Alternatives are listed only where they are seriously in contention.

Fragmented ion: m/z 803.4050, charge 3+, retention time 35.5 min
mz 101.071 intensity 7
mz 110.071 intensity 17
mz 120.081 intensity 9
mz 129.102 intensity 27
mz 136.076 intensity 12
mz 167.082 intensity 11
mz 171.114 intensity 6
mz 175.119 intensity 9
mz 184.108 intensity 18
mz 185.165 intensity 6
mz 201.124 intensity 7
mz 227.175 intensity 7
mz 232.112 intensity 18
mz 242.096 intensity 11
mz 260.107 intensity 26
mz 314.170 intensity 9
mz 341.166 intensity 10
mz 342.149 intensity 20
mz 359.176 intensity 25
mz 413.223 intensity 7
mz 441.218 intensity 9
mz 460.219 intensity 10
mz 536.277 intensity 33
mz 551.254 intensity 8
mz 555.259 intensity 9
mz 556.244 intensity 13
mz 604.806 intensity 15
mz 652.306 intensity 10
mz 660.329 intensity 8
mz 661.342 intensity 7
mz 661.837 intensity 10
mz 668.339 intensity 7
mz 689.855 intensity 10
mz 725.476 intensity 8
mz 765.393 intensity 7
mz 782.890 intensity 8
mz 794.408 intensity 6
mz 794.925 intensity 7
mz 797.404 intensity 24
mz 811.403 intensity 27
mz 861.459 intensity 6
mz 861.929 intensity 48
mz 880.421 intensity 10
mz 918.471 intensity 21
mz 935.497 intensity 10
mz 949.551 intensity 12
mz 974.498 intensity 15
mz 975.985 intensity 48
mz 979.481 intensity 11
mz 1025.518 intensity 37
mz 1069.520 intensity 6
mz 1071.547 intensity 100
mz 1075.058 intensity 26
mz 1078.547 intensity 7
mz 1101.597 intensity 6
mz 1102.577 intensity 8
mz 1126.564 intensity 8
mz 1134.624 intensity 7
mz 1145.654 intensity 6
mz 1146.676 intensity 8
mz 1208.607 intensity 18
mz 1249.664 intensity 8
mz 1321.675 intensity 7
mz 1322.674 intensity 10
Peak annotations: 101.071 a1 | 110.071 H immonium | 171.114 internal-GI | 175.119 y1 | 232.112 a2 | 242.096 b2-H2O | 260.107 b2 | 314.170 internal-VVD | 341.166 b3-H2O | 342.149 b3-NH3 | 359.176 b3 | 441.218 b4-NH3 | 536.277 y10 2+ | 555.259 b5-H2O | 556.244 b5-NH3 | 604.806 y11 2+ | 660.329 b13-H2O 2+ | 661.342 y12 2+ | 668.339 b6-H2O | 689.855 y13 2+ | 782.890 y15 2+ | 797.404 parent-H2O 3+ | 811.403 y16 2+ | 861.929 y17 2+ | 918.471 y18 2+ | 974.498 y9 | 975.985 y19 2+ | 1025.518 y20 2+ | 1071.547 y10 | 1075.058 y21 2+ | 1208.607 y11 | 1321.675 y12 | 1322.674 y12 M+1
Best hit: QMVVDITGGEGIHPPNLMVGGMR (almost certain, 99%)
Elemental formula: C102H170N30O31S3 | Theoretical neutral mass: 2407.1810 Da | Mass error: +5.0 ppm | Species: Methanococcus maripaludis | Observed mass: 2407.193 Da | Residues whose order the peaks leave open: Q1-M2, G9-E10, P15-M22

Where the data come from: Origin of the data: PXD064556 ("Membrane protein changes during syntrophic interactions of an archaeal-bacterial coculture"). Organisms in this study: Nitratidesulfovibrio vulgaris str. Hildenborough and Methanococcus maripaludis S2. The sample: treatment: monoculture; material: whole cells; medium: CCMA medium, anaerobic, 37 °C; time: stationary phase. Digestion of the proteins employed trypsin. Acquisition details: instrument Orbitrap Exploris 480, fragmentation HCD.